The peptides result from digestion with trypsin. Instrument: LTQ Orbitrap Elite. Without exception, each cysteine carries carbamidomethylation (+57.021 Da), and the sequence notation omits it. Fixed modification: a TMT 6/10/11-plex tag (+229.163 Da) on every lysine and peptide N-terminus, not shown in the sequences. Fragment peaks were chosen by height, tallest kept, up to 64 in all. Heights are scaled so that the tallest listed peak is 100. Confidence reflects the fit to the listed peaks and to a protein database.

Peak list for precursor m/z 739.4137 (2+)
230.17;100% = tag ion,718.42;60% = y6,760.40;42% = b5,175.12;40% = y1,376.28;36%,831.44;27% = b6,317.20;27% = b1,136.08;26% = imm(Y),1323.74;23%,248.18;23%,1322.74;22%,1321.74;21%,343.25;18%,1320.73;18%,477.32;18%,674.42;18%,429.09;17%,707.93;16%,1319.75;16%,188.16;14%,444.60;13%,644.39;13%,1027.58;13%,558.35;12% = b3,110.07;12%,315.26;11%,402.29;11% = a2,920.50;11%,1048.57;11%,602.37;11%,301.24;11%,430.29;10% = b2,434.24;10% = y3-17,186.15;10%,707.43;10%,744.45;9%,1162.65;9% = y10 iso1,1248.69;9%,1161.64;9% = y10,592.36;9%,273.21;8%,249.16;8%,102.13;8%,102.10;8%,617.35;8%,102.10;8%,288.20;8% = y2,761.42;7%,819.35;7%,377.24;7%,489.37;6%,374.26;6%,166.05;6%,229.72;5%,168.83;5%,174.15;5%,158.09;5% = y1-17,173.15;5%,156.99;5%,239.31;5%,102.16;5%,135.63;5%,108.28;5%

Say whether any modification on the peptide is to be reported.
No, none to report.

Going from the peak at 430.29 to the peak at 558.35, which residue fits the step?
Between the peaks lies a gap of 128.06, matching glutamine (Q), for which the residue mass is 128.06.

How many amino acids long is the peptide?
11 amino acid residues.

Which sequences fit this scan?
SIQSDAPVYLR
Confidence: 0.99